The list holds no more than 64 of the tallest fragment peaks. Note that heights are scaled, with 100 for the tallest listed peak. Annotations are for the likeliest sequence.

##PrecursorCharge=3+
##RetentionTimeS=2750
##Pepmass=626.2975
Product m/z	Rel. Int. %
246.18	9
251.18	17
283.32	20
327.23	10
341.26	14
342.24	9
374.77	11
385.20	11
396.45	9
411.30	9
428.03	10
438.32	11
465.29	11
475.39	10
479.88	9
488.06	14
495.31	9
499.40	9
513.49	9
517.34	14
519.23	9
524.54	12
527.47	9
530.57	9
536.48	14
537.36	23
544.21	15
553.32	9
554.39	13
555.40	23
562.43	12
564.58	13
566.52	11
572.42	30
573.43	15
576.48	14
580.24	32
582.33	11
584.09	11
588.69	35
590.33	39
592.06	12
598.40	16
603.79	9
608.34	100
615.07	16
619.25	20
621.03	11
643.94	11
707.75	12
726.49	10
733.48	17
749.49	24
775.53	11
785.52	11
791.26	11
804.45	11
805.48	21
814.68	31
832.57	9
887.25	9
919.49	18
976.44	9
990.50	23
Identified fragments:
m/z 246.18: y2 +AR
m/z 517.34: y5 +AAE
m/z 733.48: y7 +DT
m/z 804.45: y8 +A
m/z 919.49: y9 +D
m/z 990.50: y10 +A
m/z 749.49: y14(2+)
m/z 588.69: y16(3+) +HE
m/z 251.18: b2 +LH
m/z 479.88: b8(2+)
m/z 537.36: b9(2+) +D
m/z 465.29: a4
Best match: LHELE[Carbamidomethyl]AHADADTAAEAR
ID confidence: very low, 30%
Could also be: LHELEAH[Carbamidomethyl]ADADTAAEAR - very low, 20%; LH[Carbamidomethyl]ELEAHADADTAAEAR - very low, 5%; LHE[Carbamidomethyl]LEAHADADTAAEAR - very low, 5%
Same sequence; the site is what is uncertain.
Precursor neutral mass: 1875.871 Da

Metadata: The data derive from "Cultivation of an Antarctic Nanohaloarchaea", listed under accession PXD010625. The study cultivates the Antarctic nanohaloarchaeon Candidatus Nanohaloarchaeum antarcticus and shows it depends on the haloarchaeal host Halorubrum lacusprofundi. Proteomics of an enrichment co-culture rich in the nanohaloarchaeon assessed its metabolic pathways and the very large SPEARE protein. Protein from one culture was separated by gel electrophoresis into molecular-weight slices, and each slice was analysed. Conditions of this sample: run type: fraction series; organism: Candidatus Nanohaloarchaeum antarcticus with Halorubrum lacusprofundi (enrichment co-culture); material: cells (whole cell protein extract); extract: SDS-PAGE gel slice, in-gel trypsin digest; fraction: gel slice below 52 kDa. The proteins had been digested by trypsin. MS used: Orbitrap Fusion Lumos. Fragment tolerance: 0.5 m/z.